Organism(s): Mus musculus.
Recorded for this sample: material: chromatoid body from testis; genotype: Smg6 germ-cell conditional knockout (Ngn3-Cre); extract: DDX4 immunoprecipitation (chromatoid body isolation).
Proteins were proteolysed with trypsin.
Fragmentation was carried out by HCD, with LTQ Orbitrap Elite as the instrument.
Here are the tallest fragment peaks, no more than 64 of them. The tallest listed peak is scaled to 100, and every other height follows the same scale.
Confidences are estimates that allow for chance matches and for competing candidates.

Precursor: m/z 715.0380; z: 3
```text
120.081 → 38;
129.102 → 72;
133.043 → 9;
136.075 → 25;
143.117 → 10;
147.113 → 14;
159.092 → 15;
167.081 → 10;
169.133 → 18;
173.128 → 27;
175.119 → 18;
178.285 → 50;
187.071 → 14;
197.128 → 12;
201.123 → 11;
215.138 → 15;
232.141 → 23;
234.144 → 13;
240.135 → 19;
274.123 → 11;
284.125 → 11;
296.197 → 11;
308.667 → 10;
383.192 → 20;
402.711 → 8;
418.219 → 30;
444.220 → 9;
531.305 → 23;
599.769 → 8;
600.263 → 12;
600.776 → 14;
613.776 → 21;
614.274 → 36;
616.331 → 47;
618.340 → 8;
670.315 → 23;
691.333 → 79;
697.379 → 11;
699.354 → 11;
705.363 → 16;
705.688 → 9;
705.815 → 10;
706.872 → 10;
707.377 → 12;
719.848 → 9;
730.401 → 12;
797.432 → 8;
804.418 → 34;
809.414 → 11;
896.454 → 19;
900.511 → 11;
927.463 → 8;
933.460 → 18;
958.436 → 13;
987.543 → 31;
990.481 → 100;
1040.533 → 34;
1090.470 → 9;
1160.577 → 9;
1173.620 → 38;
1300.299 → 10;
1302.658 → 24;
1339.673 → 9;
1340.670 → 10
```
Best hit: VKLVNQDADGIGEIC(cam)LWGR [near certain, 99%]
Modifications: carbamidomethylation on C15
Chemical formula: C93H151N27O29S
Theoretical neutral mass: 2142.0892 Da
Error: +1.4 ppm
Matched intensity: 32%
Protein: Long-chain-fatty-acid--CoA ligase ACSBG1 (Acsbg1, Q99PU5)
Species: Mus musculus
Order taken from the database: V1-D9
Interpreted peaks:
imm(C(cam))	133.043
imm(W)	159.092
y1	175.119
y2	232.141
y6^2+	402.711
y3	418.219
y4	531.305
y5	691.333
y6	804.418
y7	933.460
y8	990.481
b10	1040.533
y10	1160.577
b13	1339.673
b13 isotope	1340.670